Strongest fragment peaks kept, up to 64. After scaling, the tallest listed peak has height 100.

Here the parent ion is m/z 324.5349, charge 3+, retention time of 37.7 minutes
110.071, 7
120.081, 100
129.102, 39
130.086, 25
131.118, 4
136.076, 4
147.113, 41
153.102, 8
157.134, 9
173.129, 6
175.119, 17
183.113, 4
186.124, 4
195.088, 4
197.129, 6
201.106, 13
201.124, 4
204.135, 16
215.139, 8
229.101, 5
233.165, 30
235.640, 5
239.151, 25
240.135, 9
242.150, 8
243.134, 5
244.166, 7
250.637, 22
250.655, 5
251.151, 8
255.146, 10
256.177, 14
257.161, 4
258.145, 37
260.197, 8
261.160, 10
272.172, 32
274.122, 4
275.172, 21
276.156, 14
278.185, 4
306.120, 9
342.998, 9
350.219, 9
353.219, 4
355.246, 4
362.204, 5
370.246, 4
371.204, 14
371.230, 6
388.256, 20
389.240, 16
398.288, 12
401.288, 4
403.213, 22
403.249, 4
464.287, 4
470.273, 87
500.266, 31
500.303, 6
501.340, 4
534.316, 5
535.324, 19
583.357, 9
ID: VRVDILEK
Estimated probability: 99%
Could also be: n/a
Molecular formula: C43H78N12O13
Cleavages seen: 6 of 7
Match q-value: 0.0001
Observed mass: 970.583 Da
Fragment ions:
m/z 147.113: y1 +K
m/z 276.156: y2 +E
m/z 389.240: y3 +L
m/z 256.177: b2 +VR
m/z 355.246: b3 +V
m/z 470.273: b4 +D
m/z 235.640: b4++
m/z 583.357: b5 +I
m/z 129.102: y1-H2O
m/z 130.086: y1-NH3
m/z 258.145: y2-H2O
m/z 371.230: y3-H2O
m/z 239.151: b2-NH3
m/z 120.081: b2-NH3++
m/z 215.139: internal-LE-CO
m/z 243.134: internal-LE
m/z 371.204: internal-RVD

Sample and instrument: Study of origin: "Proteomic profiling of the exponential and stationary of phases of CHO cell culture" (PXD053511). Organism of origin: Cricetulus griseus. Sample details: strain: CHO-K1GS (non-antibody producing); material: cell pellet; medium: CD FortiCHO with 4 mM L-glutamine; treatment: cycloheximide before harvest; dose: 100 µg/ml for 5 min; time: 96 h (exponential phase). Enzyme used for proteolysis: trypsin. Note that the data were acquired on Orbitrap Eclipse with HCD fragmentation.